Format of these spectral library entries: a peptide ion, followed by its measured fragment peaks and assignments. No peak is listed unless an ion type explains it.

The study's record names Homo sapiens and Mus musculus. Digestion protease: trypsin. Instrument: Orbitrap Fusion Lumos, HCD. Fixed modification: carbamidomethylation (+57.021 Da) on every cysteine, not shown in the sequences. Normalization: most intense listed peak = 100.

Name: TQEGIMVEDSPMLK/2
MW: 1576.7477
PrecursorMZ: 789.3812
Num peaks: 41
147.113 4 y1
187.071 2 internal EG
202.119 4 a2
212.103 6 b2-H2O
213.087 4 b2-NH3
229.101 2 internal PM
230.114 57 b2
258.109 4 internal QE
260.197 5 y2
300.156 5 internal EGI
315.131 2 internal QEG
341.146 3 b3-H2O
342.130 4 b3-NH3
342.185 3 internal PML
359.157 15 b3
398.168 4 b4-H2O
399.152 6 b4-NH3
416.178 17 b4
488.291 32 y4
501.268 12 a5
511.252 6 b5-H2O
512.240 3 b5-NH3
529.263 8 b5
557.313 2 y5-H2O
575.323 28 y5
642.294 4 b6-H2O
660.303 3 b6
690.350 15 y6
729.853 3 y13-H2O^2+
741.360 2 b7-H2O
780.378 2 p-H2O^2+
801.382 5 y7-H2O
819.393 36 y7
918.461 46 y8
1031.491 3 y9-H2O
1049.501 100 y9
1162.585 14 y10
1219.606 47 y11
1330.638 10 y12-H2O
1348.649 62 y12
1459.681 2 y13-NH3
Confidence in the match: 99%

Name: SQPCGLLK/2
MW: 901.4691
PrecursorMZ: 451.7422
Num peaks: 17
147.113 5 y1
188.103 2 a2
198.087 2 b2-H2O
199.071 4 b2-NH3
216.098 27 b2
230.096 2 internal PC-CO
258.091 4 internal PC
260.197 3 y2
315.113 8 internal PCG
331.144 3 internal CGL
344.197 17 y6^2+
428.196 20 internal PCGL
430.303 7 y4
541.281 12 internal PCGLL
590.333 8 y5
687.385 100 y6
798.417 5 y7-NH3
Confidence in the match: 99%

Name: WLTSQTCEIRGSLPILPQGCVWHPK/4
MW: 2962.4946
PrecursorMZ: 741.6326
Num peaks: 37
159.092 17 imm W
183.149 10 internal LP-CO
211.144 10 internal LP
226.119 13 internal PQ
244.166 20 y2
272.176 42 a2
283.143 6 internal PQG
300.171 17 b2
324.229 9 internal LPI
381.225 7 y3
401.219 6 b3
546.262 4 y9-NH3^2+
554.772 93 y9^2+
567.304 6 y4
611.314 10 y10^2+
701.334 5 b12-H2O^2+
701.833 6 b12-H2O^2+ isotope
710.339 6 b12^2+
716.381 5 y12^2+
728.318 4 internal PQGCVW
757.875 15 b13-H2O^2+
766.880 11 b13^2+
806.402 4 b14-H2O^2+
806.901 6 b14-NH3^2+
815.407 8 b14^2+
826.405 5 y6
862.943 8 b15-H2O^2+
863.442 10 b15-NH3^2+
871.949 8 b15^2+
872.450 9 b15^2+ isotope
883.424 30 y7
994.459 6 y8-NH3
1011.483 10 y8
1108.535 100 y9
1221.618 6 y10
1515.727 5 b13-NH3
1532.751 11 b13
Confidence in the match: 99%

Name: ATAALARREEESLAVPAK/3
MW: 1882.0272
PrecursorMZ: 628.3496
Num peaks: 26
141.102 2 internal PA-CO
147.113 17 y1
169.097 4 internal PA
200.139 1 y2-H2O
218.150 6 y2
226.119 1 b3-H2O
256.165 2 internal AAL
297.192 4 y3-H2O
315.203 40 y3
406.249 1 b8^2+
414.271 2 y4
470.769 2 b9^2+
535.290 3 b10^2+
599.812 3 b11^2+
622.347 2 p-H2O^3+
622.679 3 p-NH3^3+
634.817 2 b12-NH3^2+
643.327 3 b12^2+
699.871 9 b13^2+
719.885 1 y13-NH3^2+
735.388 58 b14^2+
784.922 100 b15^2+
811.946 2 y15-NH3^2+
833.449 5 b16^2+
847.464 3 y16-NH3^2+
868.967 36 b17^2+
Confidence in the match: 99%

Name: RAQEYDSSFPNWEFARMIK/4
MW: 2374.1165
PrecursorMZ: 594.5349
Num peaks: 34
147.113 9 y1
212.103 11 internal PN
228.145 6 b2
260.197 4 y2
279.098 9 internal YD
356.204 19 b3
391.237 5 y3
431.225 14 y10^3+
457.252 11 a4
460.200 3 b8-H2O^2+
468.220 4 b4-NH3
485.247 81 b4
540.787 5 y8^2+
597.808 10 y9^2+
618.376 5 y5
620.315 3 a5
637.823 7 y10-NH3^2+
646.335 100 y10^2+
648.310 17 b5
719.869 22 y11^2+
763.336 22 b6
765.444 11 y6
806.901 19 y13^2+
832.358 6 b7-H2O
850.370 6 b7
855.909 4 y14-NH3^2+
864.414 19 y14^2+
894.486 13 y7
919.391 26 b8-H2O
937.402 18 b8
1080.565 13 y8
1084.468 4 b9
1194.607 8 y9
1291.661 16 y10
Confidence in the match: 99%